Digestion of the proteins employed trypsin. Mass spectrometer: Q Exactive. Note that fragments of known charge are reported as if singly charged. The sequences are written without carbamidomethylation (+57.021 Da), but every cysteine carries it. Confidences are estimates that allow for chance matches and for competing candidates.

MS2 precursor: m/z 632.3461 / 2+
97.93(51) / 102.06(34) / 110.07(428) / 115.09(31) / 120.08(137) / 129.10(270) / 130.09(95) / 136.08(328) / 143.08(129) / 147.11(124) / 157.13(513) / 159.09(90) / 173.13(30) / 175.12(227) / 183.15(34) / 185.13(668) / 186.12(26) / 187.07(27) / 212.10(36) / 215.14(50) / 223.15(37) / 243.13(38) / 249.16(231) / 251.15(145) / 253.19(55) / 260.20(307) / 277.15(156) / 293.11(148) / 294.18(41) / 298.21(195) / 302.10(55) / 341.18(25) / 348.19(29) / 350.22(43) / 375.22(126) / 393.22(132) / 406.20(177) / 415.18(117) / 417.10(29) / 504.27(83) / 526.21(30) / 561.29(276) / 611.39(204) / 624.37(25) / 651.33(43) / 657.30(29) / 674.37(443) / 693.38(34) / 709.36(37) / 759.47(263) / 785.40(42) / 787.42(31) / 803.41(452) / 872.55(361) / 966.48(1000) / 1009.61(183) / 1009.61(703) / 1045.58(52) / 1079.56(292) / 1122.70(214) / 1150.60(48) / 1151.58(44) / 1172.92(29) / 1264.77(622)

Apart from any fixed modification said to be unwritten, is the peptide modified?
Modifications to report: none.

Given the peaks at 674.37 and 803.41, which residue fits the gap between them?
The separation is 129.04, consistent with glutamate (E) at residue mass 129.04.

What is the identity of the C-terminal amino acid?
K (lysine).

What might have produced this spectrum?
- LAIYELGEDIK	99%

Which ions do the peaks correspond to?
* 102.06 = immonium E
* 129.10 = y1-H2O
* 130.09 = y1-NH3
* 136.08 = immonium Y
* 147.11 = y1
* 157.13 = a2
* 185.13 = b2
* 187.07 = internal GE
* 215.14 = internal EL-CO
* 243.13 = internal EL
* 249.16 = internal IY-CO
* 260.20 = y2
* 277.15 = internal IY
* 293.11 = internal YE
* 298.21 = b3
* 302.10 = internal GED
* 348.19 = internal AIY
* 375.22 = y3
* 406.20 = internal IYE
* 415.18 = internal LGED
* 504.27 = y4
* 561.29 = y5
* 674.37 = y6
* 785.40 = y7-H2O
* 803.41 = y7
* 966.48 = y8
* 1079.56 = y9
* 1150.60 = y10

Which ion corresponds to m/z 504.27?
That's y4 at m/z 504.27, in other words the last 4 residues (EDIK), charge 1+.

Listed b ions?
b2 and b3.

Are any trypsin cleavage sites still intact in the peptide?
None were missed.

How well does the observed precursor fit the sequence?
Theory gives m/z 632.3452; the error is then +1.4 ppm.